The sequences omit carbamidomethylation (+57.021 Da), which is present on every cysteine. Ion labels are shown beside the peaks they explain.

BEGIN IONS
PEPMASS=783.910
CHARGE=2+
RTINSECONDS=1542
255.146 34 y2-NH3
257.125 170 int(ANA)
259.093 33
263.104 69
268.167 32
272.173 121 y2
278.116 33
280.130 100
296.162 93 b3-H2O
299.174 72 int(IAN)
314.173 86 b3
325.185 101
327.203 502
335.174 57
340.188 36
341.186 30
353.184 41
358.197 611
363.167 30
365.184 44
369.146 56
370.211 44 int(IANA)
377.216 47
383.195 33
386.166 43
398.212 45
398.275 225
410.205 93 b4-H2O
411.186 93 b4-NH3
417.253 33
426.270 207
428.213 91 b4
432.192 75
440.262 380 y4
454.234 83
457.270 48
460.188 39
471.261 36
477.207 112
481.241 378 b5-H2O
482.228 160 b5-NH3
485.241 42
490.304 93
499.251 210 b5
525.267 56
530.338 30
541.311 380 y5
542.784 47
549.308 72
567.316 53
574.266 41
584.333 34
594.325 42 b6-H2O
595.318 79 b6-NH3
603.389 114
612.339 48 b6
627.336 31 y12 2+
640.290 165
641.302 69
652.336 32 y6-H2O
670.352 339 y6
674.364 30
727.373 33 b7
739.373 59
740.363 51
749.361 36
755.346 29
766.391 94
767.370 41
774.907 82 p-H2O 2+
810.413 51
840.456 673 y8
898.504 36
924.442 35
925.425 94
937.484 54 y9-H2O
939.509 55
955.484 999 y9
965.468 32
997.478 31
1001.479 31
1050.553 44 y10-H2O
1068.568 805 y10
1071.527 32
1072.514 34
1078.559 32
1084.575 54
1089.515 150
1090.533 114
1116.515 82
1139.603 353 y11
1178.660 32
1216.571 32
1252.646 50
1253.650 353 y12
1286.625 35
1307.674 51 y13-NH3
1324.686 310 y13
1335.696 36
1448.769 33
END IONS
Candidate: EIANALDGLETPAPR (prob. 99%)
Mods: none | Chemical formula: C67H111N19O24 | Matched intensity: 57% | Bonds covered: 10 of 14 | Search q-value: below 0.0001 | Order not shown by the fragments: E1-I2, G8-L9, P12-A13, P14-R15

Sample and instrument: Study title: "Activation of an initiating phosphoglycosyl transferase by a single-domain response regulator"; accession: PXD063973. Sample origin: Myxococcus xanthus DK 1622. Experimental condition: strain: DK1622 background; material: cells. Digestion of the proteins employed trypsin. Fragment spectra were generated by HCD and measured on Orbitrap Exploris 480.